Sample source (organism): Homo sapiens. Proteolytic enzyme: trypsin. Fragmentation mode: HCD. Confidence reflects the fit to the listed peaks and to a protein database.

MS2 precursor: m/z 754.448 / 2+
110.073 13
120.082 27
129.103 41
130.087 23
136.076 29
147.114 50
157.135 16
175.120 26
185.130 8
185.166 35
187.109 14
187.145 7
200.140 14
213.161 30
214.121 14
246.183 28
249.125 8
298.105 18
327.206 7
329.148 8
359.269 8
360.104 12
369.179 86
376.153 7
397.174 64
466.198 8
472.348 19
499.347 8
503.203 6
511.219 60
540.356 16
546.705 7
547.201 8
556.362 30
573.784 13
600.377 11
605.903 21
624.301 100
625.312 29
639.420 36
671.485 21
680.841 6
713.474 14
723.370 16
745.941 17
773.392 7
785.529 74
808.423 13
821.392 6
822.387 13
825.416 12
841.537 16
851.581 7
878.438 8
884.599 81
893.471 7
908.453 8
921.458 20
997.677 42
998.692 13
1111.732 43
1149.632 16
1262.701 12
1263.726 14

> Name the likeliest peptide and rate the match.
[Gln->pyro-Glu]-QADVNLVNAKLLVK (0.99)

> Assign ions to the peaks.
624.301: b(6), 369.179: a(4), 884.599: y(8), 785.529: y(7), 397.174: b(4), 511.219: b(5), 147.114: y(1), 1111.732: y(10), 997.677: y(9), 129.103: y(1)-H2O, 185.166: internal LV-CO, 213.161: internal LV, 556.362: y(10)²⁺, 246.183: y(2), 130.087: y(1)-NH3, 605.903: y(11)²⁺, 671.485: y(6), 472.348: y(4), 298.105: b(3), 745.941: parent-NH3²⁺, 723.370: b(7), 1149.632: b(11), 200.140: internal AK, 214.121: internal VN, 359.269: y(3), 908.453: b(9), 329.148: internal DVN, 499.347: y(9)²⁺, 327.206: internal VNL

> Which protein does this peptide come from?
D-3-phosphoglycerate dehydrogenase (PHGDH, O43175), residues 385 to 398.

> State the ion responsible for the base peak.
mz=624.301; ion=b(6); description=the first 6 residues (QADVNL), charge 1+